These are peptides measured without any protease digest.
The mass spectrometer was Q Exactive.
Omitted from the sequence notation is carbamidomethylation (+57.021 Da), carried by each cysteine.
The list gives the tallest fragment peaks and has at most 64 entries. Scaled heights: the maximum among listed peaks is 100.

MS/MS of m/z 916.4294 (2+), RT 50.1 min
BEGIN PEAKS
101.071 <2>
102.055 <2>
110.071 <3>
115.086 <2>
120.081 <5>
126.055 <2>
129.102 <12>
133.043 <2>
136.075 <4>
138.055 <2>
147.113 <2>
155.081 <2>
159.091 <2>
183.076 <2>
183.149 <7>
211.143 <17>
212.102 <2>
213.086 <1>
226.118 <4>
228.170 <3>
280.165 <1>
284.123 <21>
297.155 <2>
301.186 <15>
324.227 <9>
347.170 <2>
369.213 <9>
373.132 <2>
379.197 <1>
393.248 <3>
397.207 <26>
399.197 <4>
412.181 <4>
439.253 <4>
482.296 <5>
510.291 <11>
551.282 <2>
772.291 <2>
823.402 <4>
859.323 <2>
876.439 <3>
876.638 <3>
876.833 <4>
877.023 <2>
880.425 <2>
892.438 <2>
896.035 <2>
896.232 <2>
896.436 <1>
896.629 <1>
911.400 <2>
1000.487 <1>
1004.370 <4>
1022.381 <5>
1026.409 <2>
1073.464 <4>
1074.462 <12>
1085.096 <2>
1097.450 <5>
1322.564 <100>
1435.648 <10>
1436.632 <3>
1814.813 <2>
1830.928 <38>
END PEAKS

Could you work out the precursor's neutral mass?
Neutral mass: 1830.844 Da; formula: (m/z − 1.00728) × 2.

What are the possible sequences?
{"DAPLLPQADCEASYPGK": "high, 99%"}

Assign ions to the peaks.
y1 +K 147.11, y3 +PG 301.19, y5 +SY 551.28, y9 1026.41, y10 +A 1097.45, y12 +PQ 1322.56, y13 +L 1435.65, y15++ +PL 823.40, b3 +DAP 284.12, b4 +L 397.21, b5 +L 510.29, y1-H2O 129.10, b4-H2O 379.20, a4 369.21, a5 482.30, internal-PG 155.08, internal-PL-CO 183.15, internal-PL 211.14, internal-PQ 226.12, internal-PQA 297.16, internal-PLL 324.23, internal-PQAD 412.18, imm(Q) 101.07, imm(E) 102.06, imm(C(cam)) 133.04, imm(Y) 136.08